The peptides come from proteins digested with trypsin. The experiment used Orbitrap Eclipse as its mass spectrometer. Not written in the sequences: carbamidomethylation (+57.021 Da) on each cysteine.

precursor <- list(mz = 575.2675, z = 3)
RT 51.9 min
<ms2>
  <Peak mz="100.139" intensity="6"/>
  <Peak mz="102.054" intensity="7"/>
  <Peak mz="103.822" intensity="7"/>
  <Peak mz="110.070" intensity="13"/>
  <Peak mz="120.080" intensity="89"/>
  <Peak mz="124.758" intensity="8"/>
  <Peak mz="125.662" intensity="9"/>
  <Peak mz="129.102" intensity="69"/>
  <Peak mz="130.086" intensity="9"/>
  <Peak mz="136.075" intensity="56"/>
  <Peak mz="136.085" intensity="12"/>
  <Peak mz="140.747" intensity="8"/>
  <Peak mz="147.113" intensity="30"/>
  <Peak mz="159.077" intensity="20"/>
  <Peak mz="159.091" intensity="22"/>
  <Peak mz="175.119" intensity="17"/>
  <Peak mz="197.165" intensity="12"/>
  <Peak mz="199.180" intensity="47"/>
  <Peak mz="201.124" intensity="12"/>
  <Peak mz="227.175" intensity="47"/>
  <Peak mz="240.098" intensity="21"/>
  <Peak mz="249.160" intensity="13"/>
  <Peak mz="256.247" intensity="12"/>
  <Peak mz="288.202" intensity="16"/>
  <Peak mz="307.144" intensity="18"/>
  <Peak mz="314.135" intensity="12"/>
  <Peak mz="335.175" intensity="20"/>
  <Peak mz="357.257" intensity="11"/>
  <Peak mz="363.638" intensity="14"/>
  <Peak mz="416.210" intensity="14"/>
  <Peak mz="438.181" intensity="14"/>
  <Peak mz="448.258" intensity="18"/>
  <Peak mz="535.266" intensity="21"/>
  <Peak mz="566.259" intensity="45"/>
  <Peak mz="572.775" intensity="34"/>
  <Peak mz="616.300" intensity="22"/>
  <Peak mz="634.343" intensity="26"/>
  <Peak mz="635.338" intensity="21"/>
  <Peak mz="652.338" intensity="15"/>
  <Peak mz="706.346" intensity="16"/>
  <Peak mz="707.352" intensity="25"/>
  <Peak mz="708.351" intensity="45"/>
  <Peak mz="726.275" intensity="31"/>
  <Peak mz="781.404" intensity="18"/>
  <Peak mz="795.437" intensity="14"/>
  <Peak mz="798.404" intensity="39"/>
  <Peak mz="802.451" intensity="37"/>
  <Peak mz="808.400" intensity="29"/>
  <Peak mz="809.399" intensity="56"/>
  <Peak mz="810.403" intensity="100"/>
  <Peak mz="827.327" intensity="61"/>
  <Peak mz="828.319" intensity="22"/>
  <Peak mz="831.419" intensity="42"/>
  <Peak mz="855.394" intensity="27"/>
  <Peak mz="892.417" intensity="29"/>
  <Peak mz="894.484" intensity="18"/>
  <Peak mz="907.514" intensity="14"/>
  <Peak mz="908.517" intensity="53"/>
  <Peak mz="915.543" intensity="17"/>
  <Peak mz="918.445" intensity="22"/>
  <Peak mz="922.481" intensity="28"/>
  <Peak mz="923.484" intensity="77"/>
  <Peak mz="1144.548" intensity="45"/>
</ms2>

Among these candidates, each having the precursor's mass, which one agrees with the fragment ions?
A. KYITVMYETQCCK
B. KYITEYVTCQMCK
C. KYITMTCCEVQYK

B, KYITEYVTCQMCK.

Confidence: very strong
Marked peaks: imm E 102.054; y1-H2O 129.102; y1-NH3 130.086; imm Y 136.075; y1 147.113; y2 307.144; y5²⁺ 363.638; y3 438.181; b5 635.338; y5 726.275; b6 798.404; y6 827.327